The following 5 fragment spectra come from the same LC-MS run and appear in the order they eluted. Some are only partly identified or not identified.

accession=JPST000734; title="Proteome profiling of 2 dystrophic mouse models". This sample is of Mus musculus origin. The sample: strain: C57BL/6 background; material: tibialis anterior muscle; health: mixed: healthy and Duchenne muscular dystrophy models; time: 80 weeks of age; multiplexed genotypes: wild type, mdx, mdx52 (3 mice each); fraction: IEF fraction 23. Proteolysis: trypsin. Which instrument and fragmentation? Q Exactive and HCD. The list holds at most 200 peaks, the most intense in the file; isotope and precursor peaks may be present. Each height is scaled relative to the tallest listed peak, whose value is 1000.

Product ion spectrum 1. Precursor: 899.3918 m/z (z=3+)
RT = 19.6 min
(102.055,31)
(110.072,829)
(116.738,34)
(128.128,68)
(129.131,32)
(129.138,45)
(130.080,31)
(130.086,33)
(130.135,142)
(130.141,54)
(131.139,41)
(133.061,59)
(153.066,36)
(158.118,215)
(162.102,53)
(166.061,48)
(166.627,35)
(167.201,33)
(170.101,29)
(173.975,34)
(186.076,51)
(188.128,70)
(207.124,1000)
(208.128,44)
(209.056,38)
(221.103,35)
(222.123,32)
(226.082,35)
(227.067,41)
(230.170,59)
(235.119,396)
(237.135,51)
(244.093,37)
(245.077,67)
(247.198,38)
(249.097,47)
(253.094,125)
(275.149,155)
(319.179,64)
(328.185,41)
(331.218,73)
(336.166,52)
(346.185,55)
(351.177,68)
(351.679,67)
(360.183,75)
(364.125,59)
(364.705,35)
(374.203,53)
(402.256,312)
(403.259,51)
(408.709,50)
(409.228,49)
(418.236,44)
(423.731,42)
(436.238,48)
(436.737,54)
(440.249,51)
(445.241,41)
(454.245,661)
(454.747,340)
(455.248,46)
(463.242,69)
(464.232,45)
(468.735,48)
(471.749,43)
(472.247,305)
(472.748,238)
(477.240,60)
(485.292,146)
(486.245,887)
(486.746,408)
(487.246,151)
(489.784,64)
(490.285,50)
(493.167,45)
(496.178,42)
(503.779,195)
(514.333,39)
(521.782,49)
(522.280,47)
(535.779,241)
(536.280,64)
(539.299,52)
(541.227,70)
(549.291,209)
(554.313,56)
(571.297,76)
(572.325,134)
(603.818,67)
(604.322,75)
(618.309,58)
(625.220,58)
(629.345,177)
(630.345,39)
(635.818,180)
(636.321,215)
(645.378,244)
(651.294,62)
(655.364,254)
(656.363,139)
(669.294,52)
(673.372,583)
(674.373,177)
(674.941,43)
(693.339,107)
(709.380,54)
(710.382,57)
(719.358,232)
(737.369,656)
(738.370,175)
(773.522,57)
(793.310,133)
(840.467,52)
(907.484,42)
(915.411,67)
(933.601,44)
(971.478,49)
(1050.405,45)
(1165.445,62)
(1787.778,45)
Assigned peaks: 133.061 -> y1, 331.218 -> b1, 402.256 -> b2, 549.291 -> b3, 636.321 -> b4, 737.369 -> b5, 971.478 -> b7, 486.245 -> b7(2+), 535.779 -> b8(2+), 571.297 -> b9(2+), 635.818 -> b10(2+), 244.093 -> y2-18, 245.077 -> y2-17, 485.292 -> b3-64, 572.325 -> b4-64, 618.309 -> b4-18, 673.372 -> b5-64, 719.358 -> b5-18, 907.484 -> b7-64, 477.240 -> b7-18(2+), 709.380 -> a5, 336.166 -> int. TPH, 496.178 -> int. NEHD, 541.227 -> int. PAENE, 102.055 -> immonium E, 110.072 -> immonium H, 230.170 -> tag ion, 128.128 -> reporter ion, 129.131 -> reporter ion, 129.138 -> reporter ion, 130.135 -> reporter ion, 130.141 -> reporter ion, 131.139 -> reporter ion, 403.259 -> b2 isotope, 486.746 -> b7(2+) isotope, 487.246 -> b7(2+) 2nd isotope, 536.280 -> b8(2+) isotope, 674.373 -> b5-64 isotope, 738.370 -> b5 isotope
Suggested sequence: [TMT6plex]-TAM[Oxidation]STPHVAEPAENEHDEQDEN, 90%
Matched intensity: 46%
Source protein: Moesin (Msn, P26041)
Residues the ladder does not order: P6-H7, P11-E21

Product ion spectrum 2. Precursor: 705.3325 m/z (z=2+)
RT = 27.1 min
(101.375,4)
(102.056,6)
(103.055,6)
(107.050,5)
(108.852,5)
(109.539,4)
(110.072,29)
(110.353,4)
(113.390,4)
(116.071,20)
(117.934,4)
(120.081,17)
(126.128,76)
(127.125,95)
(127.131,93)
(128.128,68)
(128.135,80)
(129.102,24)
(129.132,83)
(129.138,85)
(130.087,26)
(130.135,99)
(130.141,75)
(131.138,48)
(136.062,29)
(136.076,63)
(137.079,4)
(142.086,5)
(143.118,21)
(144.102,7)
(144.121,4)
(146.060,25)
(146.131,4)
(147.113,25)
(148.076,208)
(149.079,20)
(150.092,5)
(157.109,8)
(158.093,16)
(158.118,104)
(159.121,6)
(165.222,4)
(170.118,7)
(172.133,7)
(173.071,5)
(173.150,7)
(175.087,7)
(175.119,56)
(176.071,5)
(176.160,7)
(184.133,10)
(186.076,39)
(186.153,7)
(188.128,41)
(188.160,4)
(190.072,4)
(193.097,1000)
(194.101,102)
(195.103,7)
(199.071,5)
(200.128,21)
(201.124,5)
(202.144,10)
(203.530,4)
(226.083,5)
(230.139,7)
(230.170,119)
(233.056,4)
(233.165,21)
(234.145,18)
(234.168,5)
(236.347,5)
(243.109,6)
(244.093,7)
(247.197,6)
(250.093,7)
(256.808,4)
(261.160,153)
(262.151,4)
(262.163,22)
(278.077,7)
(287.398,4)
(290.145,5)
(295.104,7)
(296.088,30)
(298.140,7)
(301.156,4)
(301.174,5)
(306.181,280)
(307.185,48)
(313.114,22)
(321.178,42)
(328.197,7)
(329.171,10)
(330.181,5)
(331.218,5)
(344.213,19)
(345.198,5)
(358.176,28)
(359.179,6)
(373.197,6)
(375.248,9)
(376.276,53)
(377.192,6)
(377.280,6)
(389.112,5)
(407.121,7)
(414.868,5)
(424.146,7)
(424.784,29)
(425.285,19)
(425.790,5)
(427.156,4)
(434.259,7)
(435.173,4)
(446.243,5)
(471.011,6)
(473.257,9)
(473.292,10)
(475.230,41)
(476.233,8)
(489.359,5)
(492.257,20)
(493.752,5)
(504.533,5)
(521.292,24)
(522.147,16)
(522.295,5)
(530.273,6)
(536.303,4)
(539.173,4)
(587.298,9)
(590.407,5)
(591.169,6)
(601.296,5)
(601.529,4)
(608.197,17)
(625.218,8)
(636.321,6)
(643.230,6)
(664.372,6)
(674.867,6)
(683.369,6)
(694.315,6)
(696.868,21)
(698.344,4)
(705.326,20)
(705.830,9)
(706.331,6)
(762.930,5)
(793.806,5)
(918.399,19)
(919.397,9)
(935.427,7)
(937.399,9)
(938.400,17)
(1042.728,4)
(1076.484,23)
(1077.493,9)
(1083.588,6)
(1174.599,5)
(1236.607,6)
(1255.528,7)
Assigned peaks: 175.119 -> y1, 492.257 -> y3, 694.315 -> y5, 937.399 -> y8, 344.213 -> b1, 473.257 -> b2, 530.273 -> b3, 587.298 -> b4, 918.399 -> b7, 157.109 -> y1-18, 158.093 -> y1-17, 475.230 -> y3-17, 698.344 -> b5-18, 705.326 -> precursor(2+), 102.056 -> immonium E, 230.170 -> tag ion, 126.128 -> reporter ion, 127.125 -> reporter ion, 127.131 -> reporter ion, 128.128 -> reporter ion, 128.135 -> reporter ion, 129.132 -> reporter ion, 129.138 -> reporter ion, 130.135 -> reporter ion, 130.141 -> reporter ion, 131.138 -> reporter ion, 476.233 -> y3-17 isotope, 705.830 -> precursor(2+) isotope, 706.331 -> precursor(2+) 2nd isotope, 919.397 -> b7 isotope
Suggested sequence: [TMT6plex]-NEGGESDW[Dioxidation]VR, 35%

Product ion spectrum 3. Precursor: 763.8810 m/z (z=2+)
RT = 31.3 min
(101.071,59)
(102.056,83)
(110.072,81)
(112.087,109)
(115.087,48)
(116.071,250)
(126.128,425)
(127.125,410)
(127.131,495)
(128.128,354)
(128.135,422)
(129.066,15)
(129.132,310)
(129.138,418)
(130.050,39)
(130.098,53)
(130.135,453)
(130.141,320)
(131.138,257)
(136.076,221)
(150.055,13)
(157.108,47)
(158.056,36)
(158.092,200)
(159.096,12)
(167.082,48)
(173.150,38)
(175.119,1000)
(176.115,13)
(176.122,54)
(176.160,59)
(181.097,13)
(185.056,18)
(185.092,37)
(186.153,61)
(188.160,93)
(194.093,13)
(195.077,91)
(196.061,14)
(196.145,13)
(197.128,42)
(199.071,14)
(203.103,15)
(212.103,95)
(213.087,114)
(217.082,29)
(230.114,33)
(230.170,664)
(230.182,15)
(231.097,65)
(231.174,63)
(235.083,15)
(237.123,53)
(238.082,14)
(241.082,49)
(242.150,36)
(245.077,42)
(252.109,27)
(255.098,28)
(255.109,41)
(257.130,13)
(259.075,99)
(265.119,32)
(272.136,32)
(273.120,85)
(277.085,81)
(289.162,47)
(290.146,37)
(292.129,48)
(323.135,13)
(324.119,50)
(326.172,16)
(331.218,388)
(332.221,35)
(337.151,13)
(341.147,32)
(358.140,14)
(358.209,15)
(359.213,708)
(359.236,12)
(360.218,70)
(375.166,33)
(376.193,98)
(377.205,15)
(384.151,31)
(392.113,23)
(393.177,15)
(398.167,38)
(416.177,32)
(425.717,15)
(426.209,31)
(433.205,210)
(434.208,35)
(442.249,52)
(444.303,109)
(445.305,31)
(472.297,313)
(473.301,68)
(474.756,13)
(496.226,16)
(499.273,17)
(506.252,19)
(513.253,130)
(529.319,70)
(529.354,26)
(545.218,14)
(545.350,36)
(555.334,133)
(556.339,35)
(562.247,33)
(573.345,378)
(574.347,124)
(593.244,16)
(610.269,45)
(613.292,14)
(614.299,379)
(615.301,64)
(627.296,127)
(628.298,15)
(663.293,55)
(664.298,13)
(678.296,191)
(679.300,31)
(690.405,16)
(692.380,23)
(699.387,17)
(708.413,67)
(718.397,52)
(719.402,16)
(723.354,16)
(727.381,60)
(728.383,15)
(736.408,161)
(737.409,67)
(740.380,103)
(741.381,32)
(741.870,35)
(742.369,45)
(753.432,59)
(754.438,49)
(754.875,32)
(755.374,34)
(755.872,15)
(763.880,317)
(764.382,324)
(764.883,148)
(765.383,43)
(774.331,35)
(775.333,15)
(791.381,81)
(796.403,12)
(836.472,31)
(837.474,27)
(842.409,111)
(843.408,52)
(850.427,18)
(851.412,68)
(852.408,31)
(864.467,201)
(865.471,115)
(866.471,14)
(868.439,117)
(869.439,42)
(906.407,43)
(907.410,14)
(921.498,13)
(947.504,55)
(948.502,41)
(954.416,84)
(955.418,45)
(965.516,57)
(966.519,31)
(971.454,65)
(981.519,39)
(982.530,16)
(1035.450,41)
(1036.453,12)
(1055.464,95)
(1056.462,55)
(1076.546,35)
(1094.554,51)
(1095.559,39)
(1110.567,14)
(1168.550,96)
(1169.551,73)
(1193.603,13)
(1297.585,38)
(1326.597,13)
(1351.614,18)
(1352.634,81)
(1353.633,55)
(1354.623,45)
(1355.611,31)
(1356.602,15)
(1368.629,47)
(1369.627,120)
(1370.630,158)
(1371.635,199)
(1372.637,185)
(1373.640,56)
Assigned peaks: 175.119 -> y1, 290.146 -> y2, 433.205 -> y3, 562.247 -> y4, 663.293 -> y5, 954.416 -> y7, 1055.464 -> y8, 1168.550 -> y9, 359.213 -> b1, 472.297 -> b2, 573.345 -> b3, 736.408 -> b4, 864.467 -> b5, 965.516 -> b6, 1094.554 -> b7, 1352.634 -> b9, 157.108 -> y1-18, 158.092 -> y1-17, 272.136 -> y2-18, 273.120 -> y2-17, 416.177 -> y3-17, 545.218 -> y4-17, 774.331 -> y6-17, 555.334 -> b3-18, 718.397 -> b4-18, 947.504 -> b6-18, 1076.546 -> b7-18, 331.218 -> a1, 444.303 -> a2, 545.350 -> a3, 708.413 -> a4, 836.472 -> a5, 754.875 -> precursor-18(2+), 755.374 -> precursor-17(2+), 763.880 -> precursor(2+), 203.103 -> int. TE-28, 212.103 -> int. QT-18, 213.087 -> int. TE-18, 230.114 -> int. QT, 231.097 -> int. TE, 237.123 -> int. TY-28, 265.119 -> int. TY, 292.129 -> int. YQ, 375.166 -> int. TYQ-18, 393.177 -> int. TYQ, 101.071 -> immonium Q, 102.056 -> immonium E, 112.087 -> immonium R-17, 136.076 -> immonium Y, 230.170 -> tag ion, 126.128 -> reporter ion, 127.125 -> reporter ion, 127.131 -> reporter ion, 128.128 -> reporter ion, 128.135 -> reporter ion, 129.132 -> reporter ion, 129.138 -> reporter ion, 130.135 -> reporter ion, 130.141 -> reporter ion, 131.138 -> reporter ion, 159.096 -> y1-17 isotope, 176.122 -> y1 isotope, 231.174 -> tag ion isotope, 332.221 -> a1 isotope, 360.218 -> b1 isotope, 434.208 -> y3 isotope, 445.305 -> a2 isotope, 473.301 -> b2 isotope, 556.339 -> b3-18 isotope, 574.347 -> b3 isotope, 664.298 -> y5 isotope, 719.402 -> b4-18 isotope, 737.409 -> b4 isotope, 755.872 -> precursor-17(2+) isotope, 764.382 -> precursor(2+) isotope, 764.883 -> precursor(2+) 2nd isotope, 765.383 -> precursor(2+) 3rd isotope, 775.333 -> y6-17 isotope, 837.474 -> a5 isotope, 865.471 -> b5 isotope, 866.471 -> b5 2nd isotope, 948.502 -> b6-18 isotope, 955.418 -> y7 isotope, 966.519 -> b6 isotope, 1056.462 -> y8 isotope, 1095.559 -> b7 isotope, 1169.551 -> y9 isotope, 1353.633 -> b9 isotope
Suggested sequence: [TMT6plex]-ELTYQTEE[Methyl]DR, 90%
Matched intensity: 69%
Residues the ladder does not order: none

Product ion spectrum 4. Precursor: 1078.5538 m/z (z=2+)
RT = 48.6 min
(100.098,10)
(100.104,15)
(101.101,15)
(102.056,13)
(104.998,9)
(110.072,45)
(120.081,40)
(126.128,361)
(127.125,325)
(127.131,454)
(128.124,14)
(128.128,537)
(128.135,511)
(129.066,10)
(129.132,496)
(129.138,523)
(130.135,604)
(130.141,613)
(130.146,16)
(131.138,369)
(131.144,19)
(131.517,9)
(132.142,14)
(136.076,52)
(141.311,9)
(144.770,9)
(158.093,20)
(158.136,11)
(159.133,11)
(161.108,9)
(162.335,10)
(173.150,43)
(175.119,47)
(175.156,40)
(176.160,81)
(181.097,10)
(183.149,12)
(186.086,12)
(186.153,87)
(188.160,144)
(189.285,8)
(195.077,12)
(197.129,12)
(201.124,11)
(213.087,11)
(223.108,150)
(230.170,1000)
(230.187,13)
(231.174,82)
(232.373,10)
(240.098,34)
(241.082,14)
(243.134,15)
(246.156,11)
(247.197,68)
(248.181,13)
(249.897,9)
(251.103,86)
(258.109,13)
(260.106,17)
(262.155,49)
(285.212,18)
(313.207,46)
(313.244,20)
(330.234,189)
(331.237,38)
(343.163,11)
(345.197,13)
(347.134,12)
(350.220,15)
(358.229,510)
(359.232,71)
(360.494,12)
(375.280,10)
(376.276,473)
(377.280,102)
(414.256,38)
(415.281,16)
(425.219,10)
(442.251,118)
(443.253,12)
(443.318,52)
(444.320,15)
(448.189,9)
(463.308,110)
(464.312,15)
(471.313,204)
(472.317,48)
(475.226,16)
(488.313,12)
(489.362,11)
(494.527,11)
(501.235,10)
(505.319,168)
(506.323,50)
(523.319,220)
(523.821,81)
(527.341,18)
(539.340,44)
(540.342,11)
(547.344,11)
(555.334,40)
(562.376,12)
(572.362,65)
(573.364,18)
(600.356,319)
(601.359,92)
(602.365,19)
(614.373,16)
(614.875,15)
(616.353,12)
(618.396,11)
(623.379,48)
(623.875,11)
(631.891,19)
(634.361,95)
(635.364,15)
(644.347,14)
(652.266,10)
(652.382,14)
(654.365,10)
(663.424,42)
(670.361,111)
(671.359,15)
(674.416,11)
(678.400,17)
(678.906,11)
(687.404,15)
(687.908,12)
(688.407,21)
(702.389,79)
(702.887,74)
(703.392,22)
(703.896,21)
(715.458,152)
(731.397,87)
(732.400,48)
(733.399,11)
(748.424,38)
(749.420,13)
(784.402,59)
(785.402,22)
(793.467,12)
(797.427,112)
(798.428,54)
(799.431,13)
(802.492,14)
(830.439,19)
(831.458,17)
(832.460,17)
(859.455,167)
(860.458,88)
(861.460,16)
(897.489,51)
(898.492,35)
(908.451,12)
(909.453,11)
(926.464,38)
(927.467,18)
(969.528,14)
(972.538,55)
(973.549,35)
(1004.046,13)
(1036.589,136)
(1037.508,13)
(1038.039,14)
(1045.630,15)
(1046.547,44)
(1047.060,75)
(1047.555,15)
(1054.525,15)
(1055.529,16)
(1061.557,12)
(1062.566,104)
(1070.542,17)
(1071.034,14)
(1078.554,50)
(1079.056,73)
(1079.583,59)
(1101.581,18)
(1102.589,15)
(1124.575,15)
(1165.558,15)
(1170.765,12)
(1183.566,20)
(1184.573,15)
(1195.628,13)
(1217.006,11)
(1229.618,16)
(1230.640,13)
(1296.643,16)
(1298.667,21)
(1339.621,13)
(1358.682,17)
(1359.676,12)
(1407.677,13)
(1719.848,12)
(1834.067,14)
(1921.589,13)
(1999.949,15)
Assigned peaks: 376.276 -> y1, 505.319 -> y2, 634.361 -> y3, 797.427 -> y4, 926.464 -> y5, 1054.525 -> y6, 1183.566 -> y7, 1296.643 -> y8, 358.229 -> b1, 471.313 -> b2, 600.356 -> b3, 731.397 -> b4, 859.455 -> b5, 972.538 -> b6, 1101.581 -> b7, 1358.682 -> b9, 616.353 -> y3-18, 908.451 -> y5-18, 1037.508 -> y6-17, 1165.558 -> y7-18, 1407.677 -> y9-17, 330.234 -> a1, 443.318 -> a2, 572.362 -> a3, 831.458 -> a5, 102.056 -> immonium E, 136.076 -> immonium Y, 230.170 -> tag ion, 126.128 -> reporter ion, 127.125 -> reporter ion, 127.131 -> reporter ion, 128.124 -> reporter ion, 128.128 -> reporter ion, 128.135 -> reporter ion, 129.132 -> reporter ion, 129.138 -> reporter ion, 130.135 -> reporter ion, 130.141 -> reporter ion, 130.146 -> reporter ion, 131.138 -> reporter ion, 131.144 -> reporter ion, 132.142 -> reporter ion isotope, 231.174 -> tag ion isotope, 331.237 -> a1 isotope, 359.232 -> b1 isotope, 377.280 -> y1 isotope, 444.320 -> a2 isotope, 472.317 -> b2 isotope, 506.323 -> y2 isotope, 573.364 -> a3 isotope, 601.359 -> b3 isotope, 602.365 -> b3 2nd isotope, 635.364 -> y3 isotope, 732.400 -> b4 isotope, 733.399 -> b4 2nd isotope, 798.428 -> y4 isotope, 799.431 -> y4 2nd isotope, 832.460 -> a5 isotope, 860.458 -> b5 isotope, 861.460 -> b5 2nd isotope, 909.453 -> y5-18 isotope, 927.467 -> y5 isotope, 973.549 -> b6 isotope, 1055.529 -> y6 isotope, 1102.589 -> b7 isotope, 1184.573 -> y7 isotope, 1359.676 -> b9 isotope
Suggested sequence: [TMT6plex]-QLEMQLEQEYEEK[TMT6plex] isolated at M+1, 99%
Matched intensity: 70%
Source protein: Myosin XVIIIb (Myo18b, E9PV66)
Residues the ladder does not order: none

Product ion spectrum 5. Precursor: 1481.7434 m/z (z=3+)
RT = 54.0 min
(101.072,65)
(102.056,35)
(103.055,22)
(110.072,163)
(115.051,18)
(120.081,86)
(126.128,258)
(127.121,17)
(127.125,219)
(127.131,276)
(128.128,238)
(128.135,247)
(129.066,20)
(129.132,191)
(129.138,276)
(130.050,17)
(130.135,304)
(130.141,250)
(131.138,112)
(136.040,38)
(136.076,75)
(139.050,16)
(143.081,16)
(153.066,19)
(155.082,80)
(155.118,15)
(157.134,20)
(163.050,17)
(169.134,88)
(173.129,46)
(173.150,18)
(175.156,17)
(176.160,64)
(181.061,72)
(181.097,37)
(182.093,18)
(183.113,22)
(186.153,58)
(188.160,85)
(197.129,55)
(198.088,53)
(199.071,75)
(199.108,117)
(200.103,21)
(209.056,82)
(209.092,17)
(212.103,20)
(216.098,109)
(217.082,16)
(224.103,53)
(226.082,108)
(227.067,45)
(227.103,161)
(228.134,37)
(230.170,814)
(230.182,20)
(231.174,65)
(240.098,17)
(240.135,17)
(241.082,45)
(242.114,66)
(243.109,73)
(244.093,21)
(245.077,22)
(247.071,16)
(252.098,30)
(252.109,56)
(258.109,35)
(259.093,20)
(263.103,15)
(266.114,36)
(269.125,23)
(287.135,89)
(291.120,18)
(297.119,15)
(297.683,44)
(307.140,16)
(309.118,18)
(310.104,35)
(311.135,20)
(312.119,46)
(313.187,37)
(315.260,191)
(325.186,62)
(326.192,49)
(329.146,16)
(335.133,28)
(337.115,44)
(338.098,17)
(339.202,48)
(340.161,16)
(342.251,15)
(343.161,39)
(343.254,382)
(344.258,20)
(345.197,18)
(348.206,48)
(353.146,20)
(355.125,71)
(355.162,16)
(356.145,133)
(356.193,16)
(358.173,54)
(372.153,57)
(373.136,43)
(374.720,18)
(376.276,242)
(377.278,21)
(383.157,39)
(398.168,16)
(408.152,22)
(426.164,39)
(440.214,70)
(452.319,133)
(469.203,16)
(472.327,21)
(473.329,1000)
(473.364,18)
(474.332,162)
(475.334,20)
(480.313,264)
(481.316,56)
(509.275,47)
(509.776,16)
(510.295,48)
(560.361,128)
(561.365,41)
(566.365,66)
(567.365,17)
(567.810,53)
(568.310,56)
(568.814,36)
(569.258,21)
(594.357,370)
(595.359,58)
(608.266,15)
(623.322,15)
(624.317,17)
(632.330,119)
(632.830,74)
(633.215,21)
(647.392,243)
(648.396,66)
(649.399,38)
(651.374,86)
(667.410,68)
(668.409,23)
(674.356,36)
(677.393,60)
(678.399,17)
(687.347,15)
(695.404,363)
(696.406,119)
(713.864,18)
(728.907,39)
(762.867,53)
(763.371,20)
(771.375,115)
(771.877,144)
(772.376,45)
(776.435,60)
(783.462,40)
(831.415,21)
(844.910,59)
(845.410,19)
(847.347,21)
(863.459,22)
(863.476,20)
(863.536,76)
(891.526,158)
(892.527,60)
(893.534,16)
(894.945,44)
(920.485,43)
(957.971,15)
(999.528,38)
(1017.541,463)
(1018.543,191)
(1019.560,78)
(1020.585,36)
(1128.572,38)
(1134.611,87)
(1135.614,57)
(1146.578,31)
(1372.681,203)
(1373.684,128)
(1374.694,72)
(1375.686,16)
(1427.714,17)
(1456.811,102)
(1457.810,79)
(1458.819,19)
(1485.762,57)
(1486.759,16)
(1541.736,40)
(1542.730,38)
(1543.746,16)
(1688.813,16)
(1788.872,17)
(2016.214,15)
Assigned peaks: 376.276 -> y1, 473.329 -> y2, 560.361 -> y3, 647.392 -> y4, 776.435 -> y5, 863.459 -> y6, 920.485 -> y7, 1017.541 -> y8, 509.275 -> y8(2+), 1146.578 -> y9, 1372.681 -> y11, 1485.762 -> y12, 343.254 -> b1, 480.313 -> b2, 594.357 -> b3, 297.683 -> b3(2+), 695.404 -> b4, 348.206 -> b4(2+), 891.526 -> b6, 510.295 -> b7(2+), 1134.611 -> b8, 567.810 -> b8(2+), 632.330 -> b9(2+), 713.864 -> b10(2+), 1541.736 -> b11, 771.375 -> b11(2+), 1688.813 -> b12, 844.910 -> b12(2+), 999.528 -> y8-18, 1128.572 -> y9-18, 677.393 -> b4-18, 339.202 -> b4-18(2+), 623.322 -> b9-18(2+), 762.867 -> b11-17(2+), 315.260 -> a1, 452.319 -> a2, 566.365 -> a3, 667.410 -> a4, 863.536 -> a6, 143.081 -> int. AA, 155.082 -> int. PG, 169.134 -> int. PV-28, 181.097 -> int. TP-18, 197.129 -> int. PV, 198.088 -> int. NT-18, 199.071 -> int. SE-18, 199.108 -> int. TP, 200.103 -> int. QA, 209.092 -> int. PE-18, 216.098 -> int. NT, 217.082 -> int. SE, 224.103 -> int. PGS-18, 227.067 -> int. DE-18, 227.103 -> int. PE, 228.134 -> int. VQ, 240.098 -> int. QE-18, 241.082 -> int. EE-18, 242.114 -> int. PGS, 243.109 -> int. NQ, 244.093 -> int. QD, 245.077 -> int. DE, 252.109 -> int. HN, 258.109 -> int. QE, 259.093 -> int. EE, 263.103 -> int. DF, 269.125 -> int. ASQ-18, 287.135 -> int. ASQ, 311.135 -> int. QEA-18, 313.187 -> int. QAI, 325.186 -> int. PVQ, 329.146 -> int. QEA, 343.161 -> int. VQD, 355.125 -> int. QDE-18, 356.145 -> int. PEE, 356.193 -> int. LNQ, 358.173 -> int. AASQ, 372.153 -> int. NQE, 373.136 -> int. QDE, 426.164 -> int. YDF, 440.214 -> int. PVQD, 569.258 -> int. PVQDE, 101.072 -> immonium Q, 102.056 -> immonium E, 110.072 -> immonium H, 120.081 -> immonium F, 136.076 -> immonium Y, 230.170 -> tag ion, 126.128 -> reporter ion, 127.121 -> reporter ion, 127.125 -> reporter ion, 127.131 -> reporter ion, 128.128 -> reporter ion, 128.135 -> reporter ion, 129.132 -> reporter ion, 129.138 -> reporter ion, 130.135 -> reporter ion, 130.141 -> reporter ion, 131.138 -> reporter ion, 231.174 -> tag ion isotope, 344.258 -> b1 isotope, 377.278 -> y1 isotope, 474.332 -> y2 isotope, 475.334 -> y2 2nd isotope, 481.316 -> b2 isotope, 509.776 -> y8(2+) isotope, 561.365 -> y3 isotope, 567.365 -> a3 isotope, 568.310 -> b8(2+) isotope, 568.814 -> b8(2+) 2nd isotope, 595.359 -> b3 isotope, 632.830 -> b9(2+) isotope, 648.396 -> y4 isotope, 649.399 -> y4 2nd isotope, 668.409 -> a4 isotope, 678.399 -> b4-18 isotope, 696.406 -> b4 isotope, 763.371 -> b11-17(2+) isotope, 771.877 -> b11(2+) isotope, 772.376 -> b11(2+) 2nd isotope, 845.410 -> b12(2+) isotope, 892.527 -> b6 isotope, 893.534 -> b6 2nd isotope, 1018.543 -> y8 isotope, 1135.614 -> b8 isotope, 1373.684 -> y11 isotope, 1374.694 -> y11 2nd isotope, 1375.686 -> y11 3rd isotope, 1486.759 -> y12 isotope, 1542.730 -> b11 isotope, 1543.746 -> b11 2nd isotope
Suggested sequence: [TMT6plex]-LHNTPVQDEYDFVGSLNQEAASQAILPEEPGSESSPK[TMT6plex] isolated at M+1, 95%
Matched intensity: 86%
Source protein: Cardiomyopathy-associated protein 5 (Cmya5, Q70KF4)
Residues the ladder does not order: P5-V6, V13-I25, P27-E28